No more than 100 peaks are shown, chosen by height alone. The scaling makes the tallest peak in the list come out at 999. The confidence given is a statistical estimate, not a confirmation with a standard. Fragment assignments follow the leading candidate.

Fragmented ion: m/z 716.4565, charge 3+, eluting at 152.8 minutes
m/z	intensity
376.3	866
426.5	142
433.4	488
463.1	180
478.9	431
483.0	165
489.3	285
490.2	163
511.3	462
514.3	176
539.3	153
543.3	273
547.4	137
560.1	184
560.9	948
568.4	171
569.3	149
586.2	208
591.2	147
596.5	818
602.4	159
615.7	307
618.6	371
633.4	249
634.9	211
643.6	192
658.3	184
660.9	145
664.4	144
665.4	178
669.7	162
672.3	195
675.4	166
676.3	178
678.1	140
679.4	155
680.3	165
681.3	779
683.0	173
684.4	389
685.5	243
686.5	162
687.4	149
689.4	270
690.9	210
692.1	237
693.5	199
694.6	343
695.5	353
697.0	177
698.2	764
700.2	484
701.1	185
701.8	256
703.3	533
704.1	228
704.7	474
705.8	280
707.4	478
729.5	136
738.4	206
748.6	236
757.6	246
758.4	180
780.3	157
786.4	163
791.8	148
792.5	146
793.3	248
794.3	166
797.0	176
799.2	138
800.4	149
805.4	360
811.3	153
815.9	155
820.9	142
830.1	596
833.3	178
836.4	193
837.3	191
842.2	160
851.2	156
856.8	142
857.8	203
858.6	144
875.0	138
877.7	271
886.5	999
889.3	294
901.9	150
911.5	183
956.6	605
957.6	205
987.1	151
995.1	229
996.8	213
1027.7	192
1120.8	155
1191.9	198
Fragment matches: y1 376.3; y2 489.3; y6 956.6; y6 2+ 478.9; y7 1027.7; b5 738.4; b8 2+ 511.3; b9 1120.8; b9 2+ 560.9; b10 2+ 596.5; b14 2+ 830.1; b15 2+ 886.5; y6 isotope 957.6
Candidate sequences: {"(tmt)-GLLPQLLGVAPEK(ac)AIK(tmt)": 0.65, "(tmt)-GLIPQLIGVAPEK(ac)AIK(tmt)": 0.30}
The sequence fits with Ile and with Leu.
Measured neutral mass: 2146.348 Da

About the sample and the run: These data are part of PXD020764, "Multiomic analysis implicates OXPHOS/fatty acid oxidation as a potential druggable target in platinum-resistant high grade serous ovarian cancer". The sample was obtained from Homo sapiens. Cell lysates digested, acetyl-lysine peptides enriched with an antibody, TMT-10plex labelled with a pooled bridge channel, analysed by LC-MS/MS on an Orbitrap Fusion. Experimental condition: material: cells; health: high grade serous ovarian cancer; extract: acetyl-lysine peptide enrichment (acetylome); multiplexed conditions: cell line pairs (platinum-sensitive and resistant), carboplatin 8 h, 24 h or vehicle, plus bridge channel. Proteins were cut into peptides with trypsin. Tandem mass spectra were obtained on Orbitrap Fusion by means of CID fragmentation. The fragment scans are low resolution (about ±0.5 m/z).